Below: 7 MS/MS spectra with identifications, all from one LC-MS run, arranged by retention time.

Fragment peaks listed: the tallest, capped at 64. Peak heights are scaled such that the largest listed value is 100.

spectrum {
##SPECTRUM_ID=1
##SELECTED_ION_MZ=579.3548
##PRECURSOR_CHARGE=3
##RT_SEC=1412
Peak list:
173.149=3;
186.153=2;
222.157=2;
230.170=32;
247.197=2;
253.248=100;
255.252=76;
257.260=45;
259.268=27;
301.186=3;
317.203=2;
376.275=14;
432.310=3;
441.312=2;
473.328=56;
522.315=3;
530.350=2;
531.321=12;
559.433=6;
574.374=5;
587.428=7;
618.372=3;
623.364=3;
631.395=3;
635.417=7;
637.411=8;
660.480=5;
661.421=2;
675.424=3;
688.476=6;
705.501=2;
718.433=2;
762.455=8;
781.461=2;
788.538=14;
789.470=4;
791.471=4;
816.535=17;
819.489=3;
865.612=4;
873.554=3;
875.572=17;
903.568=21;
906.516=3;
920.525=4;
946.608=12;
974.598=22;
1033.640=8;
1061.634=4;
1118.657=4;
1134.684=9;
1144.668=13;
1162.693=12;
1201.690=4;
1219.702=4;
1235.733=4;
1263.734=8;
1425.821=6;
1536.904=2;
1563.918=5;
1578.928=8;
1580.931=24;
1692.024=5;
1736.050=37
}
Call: (tmt)-K(tmt)TQSASTTPK(tmt), probability 99%
Calculated monoisotopic mass: 1735.0448 Da
Precursor mass error: -1.3 ppm
Matched peaks:
y1	376.275
y2	473.328
y3	574.374
y4	675.424
y5	762.455
y7	920.525
b1	587.428
b2	688.476
b3	816.535
b4	903.568
b5	974.598
b6	1061.634
b6++	531.321
b7	1162.693
b8	1263.734
b6-H2O++	522.315
b7-H2O	1144.668
b8-H2O++	623.364
a1	559.433
a2	660.480
a3	788.538
a4	875.572
a5	946.608
a6	1033.640
a7	1134.684
a8	1235.733
precursor	1736.050
intact tag	230.170

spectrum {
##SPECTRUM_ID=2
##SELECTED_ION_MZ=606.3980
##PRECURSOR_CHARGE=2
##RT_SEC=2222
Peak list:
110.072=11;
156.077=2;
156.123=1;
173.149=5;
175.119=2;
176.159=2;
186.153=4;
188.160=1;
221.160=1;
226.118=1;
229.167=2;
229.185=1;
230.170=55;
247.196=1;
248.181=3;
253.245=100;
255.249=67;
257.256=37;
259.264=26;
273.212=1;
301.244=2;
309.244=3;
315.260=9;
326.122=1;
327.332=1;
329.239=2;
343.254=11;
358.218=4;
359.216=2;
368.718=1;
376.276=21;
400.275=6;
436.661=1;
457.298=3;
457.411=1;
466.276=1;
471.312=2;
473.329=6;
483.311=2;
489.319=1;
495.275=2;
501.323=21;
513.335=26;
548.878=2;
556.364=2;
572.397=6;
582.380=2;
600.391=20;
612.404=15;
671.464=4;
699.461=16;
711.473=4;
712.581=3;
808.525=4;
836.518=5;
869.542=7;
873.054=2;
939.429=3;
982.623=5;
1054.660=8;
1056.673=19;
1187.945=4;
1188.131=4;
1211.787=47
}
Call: (tmt)-LGTVVHK(tmt), probability 99%
Calculated monoisotopic mass: 1210.7803 Da
Precursor mass error: +0.9 ppm
Matched peaks:
y1	376.276
y2	513.335
y3	612.404
y4	711.473
y6	869.542
b1	343.254
b2	400.275
b3	501.323
b4	600.391
b5	699.461
b6	836.518
b3-H2O	483.311
b4-H2O	582.380
a1	315.260
a3	473.329
a4	572.397
a5	671.464
a6	808.525
precursor	1211.787
immonium H	110.072
intact tag	230.170

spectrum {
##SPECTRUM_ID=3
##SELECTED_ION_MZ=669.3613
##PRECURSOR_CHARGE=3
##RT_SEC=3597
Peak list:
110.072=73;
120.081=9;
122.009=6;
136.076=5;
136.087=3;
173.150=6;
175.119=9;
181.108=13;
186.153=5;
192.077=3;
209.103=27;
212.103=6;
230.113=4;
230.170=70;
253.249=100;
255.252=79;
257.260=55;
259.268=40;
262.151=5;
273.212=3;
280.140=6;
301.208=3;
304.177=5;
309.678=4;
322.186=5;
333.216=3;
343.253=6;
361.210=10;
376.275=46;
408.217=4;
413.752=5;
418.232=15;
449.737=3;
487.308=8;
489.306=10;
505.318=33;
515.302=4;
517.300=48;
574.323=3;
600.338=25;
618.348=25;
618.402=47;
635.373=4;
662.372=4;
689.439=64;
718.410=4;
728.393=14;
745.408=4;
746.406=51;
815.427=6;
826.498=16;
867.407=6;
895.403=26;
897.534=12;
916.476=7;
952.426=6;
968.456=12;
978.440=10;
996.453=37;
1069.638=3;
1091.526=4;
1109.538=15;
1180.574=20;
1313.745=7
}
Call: [+229.1629]-MGVTQC[+45.9877]TIAHALEK[+229.1629], probability 90%
Matched peaks:
y1	376.275
y2	505.318
y3	618.402
y4	689.439
y5	826.498
y5++	413.752
y6	897.534
b1	361.210
b2	418.232
b3	517.300
b4	618.348
b5	746.406
b6	895.403
b7	996.453
b8	1109.538
b9	1180.574
y2-H2O	487.308
b4-H2O	600.338
b5-H2O	728.393
b7-H2O	978.440
b8-H2O	1091.526
a1	333.216
a3	489.306
a5	718.410
a6	867.407
a7	968.456
internal AH-CO	181.108
internal AH	209.103
internal TQ-H2O	212.103
internal TQ	230.113
internal AHA	280.140
internal IAH	322.186
immonium H	110.072
intact tag	230.170

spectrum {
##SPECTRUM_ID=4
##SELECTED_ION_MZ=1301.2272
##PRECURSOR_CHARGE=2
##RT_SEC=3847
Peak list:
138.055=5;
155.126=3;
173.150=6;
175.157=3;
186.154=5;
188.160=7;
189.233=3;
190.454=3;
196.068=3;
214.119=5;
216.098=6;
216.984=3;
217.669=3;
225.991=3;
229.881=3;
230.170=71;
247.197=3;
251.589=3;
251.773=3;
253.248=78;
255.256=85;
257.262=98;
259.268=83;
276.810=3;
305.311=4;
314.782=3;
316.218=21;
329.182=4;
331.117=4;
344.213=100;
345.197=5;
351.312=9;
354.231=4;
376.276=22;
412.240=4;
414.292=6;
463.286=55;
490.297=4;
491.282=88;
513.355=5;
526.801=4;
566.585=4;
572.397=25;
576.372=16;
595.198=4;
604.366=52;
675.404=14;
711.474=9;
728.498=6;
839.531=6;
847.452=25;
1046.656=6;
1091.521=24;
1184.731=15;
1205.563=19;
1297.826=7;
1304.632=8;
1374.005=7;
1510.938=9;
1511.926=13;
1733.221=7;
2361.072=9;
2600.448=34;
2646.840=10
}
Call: (tmt)-NFLAGDEDNVISQIQRPVK(tmt), probability 99%
Calculated monoisotopic mass: 2600.4328 Da
Precursor mass error: +2.7 ppm
Matched peaks:
y1	376.276
y3	572.397
y4	728.498
y8	1184.731
y9	1297.826
y11	1510.938
b1	344.213
b2	491.282
b3	604.366
b4	675.404
b6	847.452
b8	1091.521
b9	1205.563
b10	1304.632
y4-NH3	711.474
y5-NH3	839.531
a1	316.218
a2	463.286
a3	576.372
internal NV	214.119
internal SQ	216.098
internal ISQ	329.182
intact tag	230.170

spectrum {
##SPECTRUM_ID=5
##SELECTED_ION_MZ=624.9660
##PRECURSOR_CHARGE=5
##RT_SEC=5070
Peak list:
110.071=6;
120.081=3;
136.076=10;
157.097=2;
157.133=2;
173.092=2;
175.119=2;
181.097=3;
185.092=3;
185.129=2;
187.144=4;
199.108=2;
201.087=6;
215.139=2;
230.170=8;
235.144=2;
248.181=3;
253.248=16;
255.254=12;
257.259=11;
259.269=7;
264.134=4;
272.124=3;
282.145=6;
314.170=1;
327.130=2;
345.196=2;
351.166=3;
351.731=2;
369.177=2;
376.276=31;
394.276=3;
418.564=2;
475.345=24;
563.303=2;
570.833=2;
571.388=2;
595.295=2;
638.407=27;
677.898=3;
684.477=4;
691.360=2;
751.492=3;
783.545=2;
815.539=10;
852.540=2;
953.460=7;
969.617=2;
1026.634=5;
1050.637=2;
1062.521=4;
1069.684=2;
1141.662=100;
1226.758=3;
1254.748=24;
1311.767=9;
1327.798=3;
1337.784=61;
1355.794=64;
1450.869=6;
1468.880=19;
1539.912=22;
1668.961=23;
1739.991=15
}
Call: (tmt)-DK(tmt)LPGGDITIAEALMSPTTIYVK(tmt), probability 99%
Calculated monoisotopic mass: 3119.7761 Da
Precursor mass error: +5.6 ppm
Matched peaks:
y1	376.276
y2	475.345
y3	638.407
y4	751.492
y5	852.540
y7	1050.637
b1	345.196
b2++	351.731
b3	815.539
b5	969.617
b6	1026.634
b7	1141.662
b8	1254.748
b9	1355.794
b10	1468.880
b11	1539.912
b12	1668.961
b13	1739.991
b9-H2O	1337.784
b10-H2O	1450.869
a8	1226.758
a9	1327.798
internal SP-CO	157.097
internal IA-CO	157.133
internal AE-CO	173.092
internal PT-H2O	181.097
internal SP	185.092
internal IA	185.129
internal IT-CO	187.144
internal PT	199.108
internal AE	201.087
internal IT	215.139
internal AEA	272.124
internal IAE	314.170
internal PGGD	327.130
immonium Y	136.076
intact tag	230.170

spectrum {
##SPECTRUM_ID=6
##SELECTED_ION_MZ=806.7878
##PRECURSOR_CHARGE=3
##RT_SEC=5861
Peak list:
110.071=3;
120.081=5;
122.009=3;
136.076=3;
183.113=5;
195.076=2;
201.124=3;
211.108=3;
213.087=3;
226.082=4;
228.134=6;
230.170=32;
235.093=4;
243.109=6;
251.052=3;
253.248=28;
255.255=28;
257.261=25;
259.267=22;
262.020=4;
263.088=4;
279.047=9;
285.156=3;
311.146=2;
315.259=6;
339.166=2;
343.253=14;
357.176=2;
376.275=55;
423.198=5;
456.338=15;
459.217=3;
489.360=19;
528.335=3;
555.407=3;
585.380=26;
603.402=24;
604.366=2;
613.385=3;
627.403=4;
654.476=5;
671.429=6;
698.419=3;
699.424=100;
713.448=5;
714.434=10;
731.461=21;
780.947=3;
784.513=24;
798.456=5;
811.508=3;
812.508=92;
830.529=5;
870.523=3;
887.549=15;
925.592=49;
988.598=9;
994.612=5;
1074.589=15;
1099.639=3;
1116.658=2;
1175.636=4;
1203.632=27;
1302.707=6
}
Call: [+229.1629]-LLENILC[+45.9877]EVQTGVQNIK[+229.1629], probability 90%
Matched peaks:
y1	376.275
y2	489.360
y3	603.402
y4	731.461
y5	830.529
y6	887.549
y7	988.598
y8	1116.658
b1	343.253
b2	456.338
b3	585.380
b4	699.424
b5	812.508
b6	925.592
b7	1074.589
b8	1203.632
b9	1302.707
y4-H2O	713.448
y4-NH3	714.434
y6-NH3	870.523
y8-NH3	1099.639
a1	315.259
a4	671.429
a5	784.513
a8	1175.636
internal NI	228.134
internal LC[+45.9877]-CO	235.093
internal QN	243.109
internal C[+45.9877]E-CO	251.052
internal LC[+45.9877]	263.088
internal C[+45.9877]E	279.047
internal GVQ	285.156
internal LEN-H2O	339.166
internal LEN	357.176
intact tag	230.170

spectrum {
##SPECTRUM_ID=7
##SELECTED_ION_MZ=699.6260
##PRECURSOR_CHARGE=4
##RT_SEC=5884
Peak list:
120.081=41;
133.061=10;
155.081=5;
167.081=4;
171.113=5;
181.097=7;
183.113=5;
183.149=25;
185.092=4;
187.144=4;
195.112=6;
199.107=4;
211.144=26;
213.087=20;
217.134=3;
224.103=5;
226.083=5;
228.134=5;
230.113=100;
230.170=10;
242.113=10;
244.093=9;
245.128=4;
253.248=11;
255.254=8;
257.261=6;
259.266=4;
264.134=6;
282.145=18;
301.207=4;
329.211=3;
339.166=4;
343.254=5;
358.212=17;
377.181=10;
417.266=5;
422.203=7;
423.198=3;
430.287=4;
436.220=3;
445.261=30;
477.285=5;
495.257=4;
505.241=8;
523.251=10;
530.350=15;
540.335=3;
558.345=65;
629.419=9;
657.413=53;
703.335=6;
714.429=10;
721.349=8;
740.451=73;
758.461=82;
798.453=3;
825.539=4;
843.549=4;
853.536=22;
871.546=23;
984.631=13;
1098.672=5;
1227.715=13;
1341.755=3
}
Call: (tmt)-AGSLVTILNENPPSPGSPTPIFFPN, probability 99%
Calculated monoisotopic mass: 2794.4744 Da
Precursor mass error: +0.2 ppm
Matched peaks:
y1	133.061
y2	230.113
y3	377.181
b1	301.207
b3	445.261
b4	558.345
b5	657.413
b6	758.461
b7	871.546
b8	984.631
b9	1098.672
b10	1227.715
b11	1341.755
y2-NH3	213.087
b4-H2O	540.335
b6-H2O	740.451
b7-H2O	853.536
a3	417.266
a4	530.350
a5	629.419
a7	843.549
internal PG	155.081
internal PS-H2O	167.081
internal PT-CO	171.113
internal PT-H2O	181.097
internal PI-CO	183.149
internal PS	185.092
internal PP	195.112
internal PT	199.107
internal PI	211.144
internal FP-CO	217.134
internal SPG-H2O	224.103
internal NE-H2O	226.083
internal LN	228.134
internal SPG	242.113
internal NE	244.093
internal FP	245.128
internal PPS-H2O	264.134
internal PPS	282.145
internal PSPG	339.166
internal PIF	358.212
internal PPSPG	436.220
internal PPSPGS	523.251
immonium F	120.081
intact tag	230.170

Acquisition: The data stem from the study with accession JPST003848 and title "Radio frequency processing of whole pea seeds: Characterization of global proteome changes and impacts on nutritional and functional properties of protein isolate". Organism: Lathyrus oleraceus subsp. oleraceus. The sample: material: seed protein isolate. The peptides come from proteins digested with trypsin. Run on Q Exactive.